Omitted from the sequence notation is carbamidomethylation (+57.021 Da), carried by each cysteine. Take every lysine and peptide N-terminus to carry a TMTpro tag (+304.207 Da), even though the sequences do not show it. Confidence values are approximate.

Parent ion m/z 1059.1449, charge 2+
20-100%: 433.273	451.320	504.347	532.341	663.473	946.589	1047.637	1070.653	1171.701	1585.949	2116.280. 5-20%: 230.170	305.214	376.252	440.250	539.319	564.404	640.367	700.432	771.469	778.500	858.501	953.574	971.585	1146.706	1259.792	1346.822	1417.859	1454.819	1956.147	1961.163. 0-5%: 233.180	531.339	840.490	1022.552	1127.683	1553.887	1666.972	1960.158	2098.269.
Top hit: AGVPAASLVTPADVIK (99%)
PTMs: only the fixed ones
Elemental formula: C84[13C]14H167N19[15N]4O27
Calculated monoisotopic mass: 2116.2753 Da
Precursor error: -0.0 ppm
Explained intensity: 82%
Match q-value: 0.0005
Protein match: Electrogenic aspartate/glutamate antiporter SLC25A12, mitochondrial (Slc25a12, F1LX07)
Location: 527-542
Species: Rattus norvegicus
Measured neutral mass: 2116.275 Da
Stretches of unproven order: P4-A5, P11-A12
Peak labels:
305.214	cleaved tag
376.252	b1
433.273	b2
440.250	int. PAASL
451.320	y1
504.347	a3
532.341	b3
539.319	int. PAASLV
564.404	y2
663.473	y3
700.432	b5
771.469	b6
778.500	y4
840.490	b7-H2O
858.501	b7
946.589	y6
953.574	b8-H2O
971.585	b8
1047.637	y7
1070.653	b9
1146.706	y8
1171.701	b10
1259.792	y9
1346.822	y10
1417.859	y11
1454.819	b13
1553.887	b14
1585.949	y13
1666.972	b15

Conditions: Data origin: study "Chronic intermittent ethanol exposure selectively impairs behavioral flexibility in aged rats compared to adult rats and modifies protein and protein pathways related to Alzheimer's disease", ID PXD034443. organism=Rattus norvegicus. Sample conditions: material: hippocampus; time: young adult (8 weeks old at start); tmt mix: ethanol gavage and water gavage rats; fraction: 9. Proteins were cut into peptides with trypsin. Instrument: Q Exactive HF.